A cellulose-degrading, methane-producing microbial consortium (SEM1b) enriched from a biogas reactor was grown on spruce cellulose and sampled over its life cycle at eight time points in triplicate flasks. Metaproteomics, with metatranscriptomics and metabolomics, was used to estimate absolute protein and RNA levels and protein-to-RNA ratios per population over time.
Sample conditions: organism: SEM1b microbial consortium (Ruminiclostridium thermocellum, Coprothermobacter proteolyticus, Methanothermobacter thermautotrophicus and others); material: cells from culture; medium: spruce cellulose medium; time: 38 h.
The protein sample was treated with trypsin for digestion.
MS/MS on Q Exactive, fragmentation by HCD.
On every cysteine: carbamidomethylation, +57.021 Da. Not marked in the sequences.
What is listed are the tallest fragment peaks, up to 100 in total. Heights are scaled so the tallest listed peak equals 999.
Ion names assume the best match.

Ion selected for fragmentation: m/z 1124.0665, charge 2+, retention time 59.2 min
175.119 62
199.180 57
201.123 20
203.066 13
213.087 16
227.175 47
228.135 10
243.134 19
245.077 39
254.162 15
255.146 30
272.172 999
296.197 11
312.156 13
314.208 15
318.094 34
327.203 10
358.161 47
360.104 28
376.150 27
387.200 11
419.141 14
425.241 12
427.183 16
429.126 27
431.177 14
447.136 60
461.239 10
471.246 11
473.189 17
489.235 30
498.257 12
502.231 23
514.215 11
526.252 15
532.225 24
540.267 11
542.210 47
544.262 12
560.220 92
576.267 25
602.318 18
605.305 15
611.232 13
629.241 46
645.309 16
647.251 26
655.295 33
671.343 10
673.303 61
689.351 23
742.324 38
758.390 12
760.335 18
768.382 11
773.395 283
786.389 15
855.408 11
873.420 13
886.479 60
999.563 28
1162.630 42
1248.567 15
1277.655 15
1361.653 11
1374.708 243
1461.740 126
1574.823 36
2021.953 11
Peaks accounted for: y1 +R at 175.119, y2 +P at 272.172, y3 +D at 387.200, y5 +AF at 605.305, y7 +PA at 773.395, y8 +I at 886.479, y9 +I at 999.563, y10 +Y at 1162.630, y11 +D at 1277.655, y12 +P at 1374.708, y13 +S at 1461.740, y14 +L at 1574.823, b5 at 544.262, b6 +E at 673.303, b7 +L at 786.389, b8 +S at 873.420, b11 +PDY at 1248.567, b12 +I at 1361.653, y2-H2O at 254.162, y2-NH3 at 255.146, b5-H2O at 526.252, b6-H2O at 655.295, b7-H2O at 768.382, b8-H2O at 855.408, a6 at 645.309, a7 at 758.390, internal II-CO at 199.180, internal LS at 201.123, internal SD at 203.066, internal PD at 213.087, internal II at 227.175, internal EL at 243.134, internal DE at 245.077, internal PDY at 376.150, internal VSDE at 431.177, internal PDYI at 489.235, internal PAAFD at 502.231, internal PDYII at 602.318
Proposed peptide: LVSDEELSPDYIIPAAFDPR - near certain, 99%
Mods: none
Formula: C102H155N23O34
Error: +3.5 ppm
Matched intensity: 77%
Protein match: NAD-dependent malic enzyme (Cst_c27250, L7VN81)
Organism: Thermoclostridium stercorarium
Precursor neutral mass: 2246.118 Da
Cleavage: one end was not made by the enzyme
Stretches of unproven order: L1-E5, P14-A15, A16-F17